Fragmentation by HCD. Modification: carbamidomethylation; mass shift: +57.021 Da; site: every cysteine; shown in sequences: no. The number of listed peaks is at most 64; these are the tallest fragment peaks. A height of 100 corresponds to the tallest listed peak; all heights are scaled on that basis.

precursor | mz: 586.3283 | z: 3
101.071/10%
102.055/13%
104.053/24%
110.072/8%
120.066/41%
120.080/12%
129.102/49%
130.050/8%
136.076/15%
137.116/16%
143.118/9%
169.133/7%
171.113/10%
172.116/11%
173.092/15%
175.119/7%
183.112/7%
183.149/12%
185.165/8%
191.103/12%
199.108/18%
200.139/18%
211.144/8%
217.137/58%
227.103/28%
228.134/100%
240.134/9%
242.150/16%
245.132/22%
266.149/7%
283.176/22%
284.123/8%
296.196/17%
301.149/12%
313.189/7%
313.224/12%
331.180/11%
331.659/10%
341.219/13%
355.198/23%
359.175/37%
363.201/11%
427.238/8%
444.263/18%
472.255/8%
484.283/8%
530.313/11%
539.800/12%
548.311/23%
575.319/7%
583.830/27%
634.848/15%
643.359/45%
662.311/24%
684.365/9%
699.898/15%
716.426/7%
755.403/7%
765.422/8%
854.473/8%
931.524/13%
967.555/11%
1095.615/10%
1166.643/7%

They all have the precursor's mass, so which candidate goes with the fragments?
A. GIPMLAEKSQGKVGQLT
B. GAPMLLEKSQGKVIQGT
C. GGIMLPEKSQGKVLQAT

C - GGIMLPEKSQGKVLQAT. b and y ions matched: 2 for A, 1 for B and 11 for C.

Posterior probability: 0.99
Peak identities: {"101.07": "immonium Q", "102.06": "y1-H2O", "104.05": "immonium M", "120.07": "y1", "173.09": "y2-H2O", "191.10": "y2", "200.14": "a3", "228.13": "b3", "301.15": "y3-H2O", "313.19": "int LQA", "331.18": "a4", "341.22": "int VLQ", "355.20": "int PEK", "359.18": "b4", "444.26": "a5", "472.26": "b5", "530.31": "y10++", "548.31": "y15+++", "634.85": "y12-NH3++", "643.36": "y12++", "699.90": "y13++", "716.43": "y7", "765.42": "y14++", "931.52": "y9"}